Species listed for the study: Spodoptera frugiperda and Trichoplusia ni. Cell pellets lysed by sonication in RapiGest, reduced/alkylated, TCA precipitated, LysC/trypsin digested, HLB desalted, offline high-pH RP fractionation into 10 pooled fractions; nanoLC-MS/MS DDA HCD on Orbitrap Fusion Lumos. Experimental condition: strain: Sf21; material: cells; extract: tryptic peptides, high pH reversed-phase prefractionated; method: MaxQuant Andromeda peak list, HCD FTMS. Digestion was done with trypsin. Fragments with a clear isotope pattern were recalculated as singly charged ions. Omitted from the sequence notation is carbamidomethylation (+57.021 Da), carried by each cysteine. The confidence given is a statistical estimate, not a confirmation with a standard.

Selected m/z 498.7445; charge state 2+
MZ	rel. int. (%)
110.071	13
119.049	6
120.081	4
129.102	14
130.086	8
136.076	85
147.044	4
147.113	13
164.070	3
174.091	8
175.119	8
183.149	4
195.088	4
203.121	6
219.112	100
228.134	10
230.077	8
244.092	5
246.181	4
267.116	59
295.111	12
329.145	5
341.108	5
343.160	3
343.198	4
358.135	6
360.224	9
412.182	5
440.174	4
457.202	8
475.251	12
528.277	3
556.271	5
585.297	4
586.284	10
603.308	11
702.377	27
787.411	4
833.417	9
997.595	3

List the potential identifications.
YMVQDNVK
ID confidence: 0.99

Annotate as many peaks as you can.
ion	m/z
immonium Y	136.076
a2+	267.116
y6+	702.377
y1-H2O+	129.102
y1+	147.113
b2+	295.111
y4+	475.251
y5+	603.308
y5-NH3+	586.284
internal VQ	228.134
y3+	360.224
y7+	833.417
internal VQDN	457.202
y1-NH3+	130.086
internal DN	230.077
internal QDN	358.135
internal QD	244.092
internal DNV	329.145
y3-NH3+	343.198
y2+	246.181
y5-H2O+	585.297
internal VQD	343.160